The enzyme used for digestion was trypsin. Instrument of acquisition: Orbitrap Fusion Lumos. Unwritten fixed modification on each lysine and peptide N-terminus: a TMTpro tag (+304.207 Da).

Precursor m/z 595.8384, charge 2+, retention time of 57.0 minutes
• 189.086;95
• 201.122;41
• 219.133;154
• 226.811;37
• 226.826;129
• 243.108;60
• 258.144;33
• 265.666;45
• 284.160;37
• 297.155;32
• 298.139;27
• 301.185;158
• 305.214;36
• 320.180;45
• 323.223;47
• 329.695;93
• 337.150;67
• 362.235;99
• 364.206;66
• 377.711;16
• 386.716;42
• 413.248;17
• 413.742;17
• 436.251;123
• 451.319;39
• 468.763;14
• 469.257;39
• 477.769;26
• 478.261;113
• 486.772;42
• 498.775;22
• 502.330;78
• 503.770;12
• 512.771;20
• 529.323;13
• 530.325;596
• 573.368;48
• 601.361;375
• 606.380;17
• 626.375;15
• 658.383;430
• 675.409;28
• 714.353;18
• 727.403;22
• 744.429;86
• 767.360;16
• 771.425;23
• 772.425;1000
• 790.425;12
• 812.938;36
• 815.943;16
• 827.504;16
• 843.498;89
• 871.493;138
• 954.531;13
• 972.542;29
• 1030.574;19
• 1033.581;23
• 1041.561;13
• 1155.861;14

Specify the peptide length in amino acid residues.
10 residues.

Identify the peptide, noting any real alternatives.
1. GPAAGNVTSL [0.99]

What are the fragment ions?
219.133 = y2 +SL | 320.180 = y3 +T | 362.235 = b1 +G | 530.325 = b3 +PA | 601.361 = b4 +A | 658.383 = b5 +G | 772.425 = b6 +N | 871.493 = b7 +V | 972.542 = b8 +T | 201.122 = y2-H2O | 954.531 = b8-H2O | 1041.561 = b9-H2O | 502.330 = a3 | 573.368 = a4 | 744.429 = a6 | 843.498 = a7 | 189.086 = internal-TS | 243.108 = internal-AGN | 297.155 = internal-PAAG | 305.214 = intact tag

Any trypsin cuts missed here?
Missed cleavages: none.

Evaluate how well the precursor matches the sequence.
From the calculated m/z, 595.8386, an error of -0.4 ppm follows.